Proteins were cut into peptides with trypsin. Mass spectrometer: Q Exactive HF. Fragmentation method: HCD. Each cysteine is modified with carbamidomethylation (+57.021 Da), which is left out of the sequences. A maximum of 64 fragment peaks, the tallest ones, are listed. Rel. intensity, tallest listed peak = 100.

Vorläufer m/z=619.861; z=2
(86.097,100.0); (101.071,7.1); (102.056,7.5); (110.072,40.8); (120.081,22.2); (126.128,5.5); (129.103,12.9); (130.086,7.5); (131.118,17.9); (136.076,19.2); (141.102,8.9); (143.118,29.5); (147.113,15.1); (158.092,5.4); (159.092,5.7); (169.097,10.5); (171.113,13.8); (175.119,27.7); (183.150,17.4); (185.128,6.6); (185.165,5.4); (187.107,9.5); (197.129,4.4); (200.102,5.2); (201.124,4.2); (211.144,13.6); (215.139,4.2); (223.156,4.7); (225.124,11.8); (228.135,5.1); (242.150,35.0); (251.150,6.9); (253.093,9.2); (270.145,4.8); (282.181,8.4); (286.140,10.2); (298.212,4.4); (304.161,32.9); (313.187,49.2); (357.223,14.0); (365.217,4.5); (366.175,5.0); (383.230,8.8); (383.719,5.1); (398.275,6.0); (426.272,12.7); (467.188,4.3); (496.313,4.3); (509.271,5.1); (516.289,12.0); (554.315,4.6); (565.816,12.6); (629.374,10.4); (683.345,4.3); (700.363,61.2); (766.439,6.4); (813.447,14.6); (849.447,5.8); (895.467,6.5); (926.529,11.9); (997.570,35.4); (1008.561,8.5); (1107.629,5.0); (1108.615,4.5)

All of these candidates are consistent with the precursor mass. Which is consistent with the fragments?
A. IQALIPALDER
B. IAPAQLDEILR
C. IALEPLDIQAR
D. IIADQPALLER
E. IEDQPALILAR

Pick A, IQALIPALDER. Series b and y, matched ions: 9 for A, 3 for B, 3 for C, 3 for D and 1 for E.

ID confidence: 99%
Fragment matches: 86.10 = L/I immonium; 101.07 = Q immonium; 102.06 = E immonium; 141.10 = int. PA-CO; 158.09 = y1-NH3; 169.10 = int. PA; 175.12 = y1; 183.15 = int. IP-CO; 185.13 = int. AL; 200.10 = int. QA; 211.14 = int. IP; 225.12 = b2-NH3; 242.15 = b2; 282.18 = int. IPA; 298.21 = int. ALI; 304.16 = y2; 313.19 = b3; 398.28 = a4; 426.27 = b4; 554.32 = y10-H2O^2; 700.36 = y6; 813.45 = y7; 926.53 = y8; 997.57 = y9
Probable co-eluting peptide: GLDVDHLVIEHINVQR, charge 3, m/z 619.67; its peaks: 171.11 = b2; 286.14 = b3; 516.29 = y4; 629.37 = y5; 849.45 = b8; 1008.56 = y8; 1107.63 = y9